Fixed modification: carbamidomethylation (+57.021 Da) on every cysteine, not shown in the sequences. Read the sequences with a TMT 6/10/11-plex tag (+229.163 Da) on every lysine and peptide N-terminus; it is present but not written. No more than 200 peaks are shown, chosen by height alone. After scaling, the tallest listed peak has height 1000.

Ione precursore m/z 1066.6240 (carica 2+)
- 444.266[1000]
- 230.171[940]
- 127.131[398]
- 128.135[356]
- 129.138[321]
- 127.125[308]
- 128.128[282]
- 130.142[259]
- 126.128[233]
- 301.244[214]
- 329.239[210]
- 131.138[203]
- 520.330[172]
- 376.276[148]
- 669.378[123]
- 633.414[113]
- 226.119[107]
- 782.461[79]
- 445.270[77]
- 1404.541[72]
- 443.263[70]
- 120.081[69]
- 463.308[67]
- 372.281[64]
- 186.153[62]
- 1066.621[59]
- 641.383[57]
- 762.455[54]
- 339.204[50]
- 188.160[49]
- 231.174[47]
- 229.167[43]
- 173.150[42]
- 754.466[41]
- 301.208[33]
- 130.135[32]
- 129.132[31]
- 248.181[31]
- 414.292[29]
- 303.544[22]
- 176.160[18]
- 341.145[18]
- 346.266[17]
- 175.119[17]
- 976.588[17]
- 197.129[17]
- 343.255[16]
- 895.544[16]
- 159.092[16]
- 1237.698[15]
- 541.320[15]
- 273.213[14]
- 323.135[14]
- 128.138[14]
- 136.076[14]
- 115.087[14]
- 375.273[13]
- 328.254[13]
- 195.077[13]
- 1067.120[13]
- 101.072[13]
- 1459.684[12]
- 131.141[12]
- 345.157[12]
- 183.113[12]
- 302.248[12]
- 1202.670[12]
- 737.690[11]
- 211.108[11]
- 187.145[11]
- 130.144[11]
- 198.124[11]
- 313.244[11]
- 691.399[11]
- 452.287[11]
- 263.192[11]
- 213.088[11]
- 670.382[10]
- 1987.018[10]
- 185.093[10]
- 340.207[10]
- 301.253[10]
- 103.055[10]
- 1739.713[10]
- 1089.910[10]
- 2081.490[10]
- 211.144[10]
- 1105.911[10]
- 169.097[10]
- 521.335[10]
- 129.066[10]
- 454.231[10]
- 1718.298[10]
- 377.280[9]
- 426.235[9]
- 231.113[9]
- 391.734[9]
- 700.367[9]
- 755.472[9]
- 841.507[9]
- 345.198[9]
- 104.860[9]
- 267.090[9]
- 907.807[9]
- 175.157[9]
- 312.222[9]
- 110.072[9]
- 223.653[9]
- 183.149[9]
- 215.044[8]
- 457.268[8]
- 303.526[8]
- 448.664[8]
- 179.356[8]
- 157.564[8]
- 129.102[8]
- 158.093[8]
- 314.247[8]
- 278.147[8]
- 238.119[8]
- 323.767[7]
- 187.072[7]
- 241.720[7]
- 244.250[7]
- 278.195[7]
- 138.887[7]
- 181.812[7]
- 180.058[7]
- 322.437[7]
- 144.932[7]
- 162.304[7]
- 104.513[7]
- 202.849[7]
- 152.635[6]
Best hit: VDPQLIGGFTIEIGSK
Confidence: 99%
Alternatives: -
Mods: only the fixed ones
Elemental formula: C92[13C]8H164N20[15N]2O28
Share of listed intensity explained: 84%
Protein: ATP synthase subunit delta, chloroplastic (atpD, Q4G398)
Residues: 145-160
What each peak is: 101.07 immonium Q, 120.08 immonium F, 126.13 reporter ion, 127.13 reporter ion, 127.13 reporter ion, 128.13 reporter ion, 128.14 reporter ion, 128.14 reporter ion, 129.13 reporter ion, 129.14 reporter ion, 130.14 reporter ion, 130.14 reporter ion, 130.14 reporter ion, 131.14 reporter ion, 131.14 reporter ion, 185.09 internal DP-CO, 198.12 internal PQ-CO, 213.09 internal DP, 226.12 internal PQ, 230.17 cleaved tag, 231.17 cleaved tag 13C, 301.24 a1, 302.25 a1 13C, 329.24 b1, 339.20 internal PQL, 340.21 internal PQL 13C, 341.15 internal DPQ, 376.28 y1, 377.28 y1 13C, 444.27 b2, 445.27 b2 13C, 452.29 internal PQLI, 454.23 internal DPQL, 457.27 internal TIEI, 463.31 y2, 520.33 y3, 521.34 y3 13C, 541.32 b3, 633.41 y4, 641.38 a4, 669.38 b4, 670.38 b4 13C, 754.47 a5, 755.47 a5 13C, 762.46 y5, 782.46 b5, 895.54 b6, 976.59 y7, 1066.62 prec++, 1067.12 prec++ 13C, 1237.70 y10

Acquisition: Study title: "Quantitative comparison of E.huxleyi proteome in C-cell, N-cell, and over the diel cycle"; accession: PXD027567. The biological material was derived from Emiliania huxleyi. Proteins were subjected to digestion with trypsin. MS2 spectra: HCD, acquired on Q Exactive HF.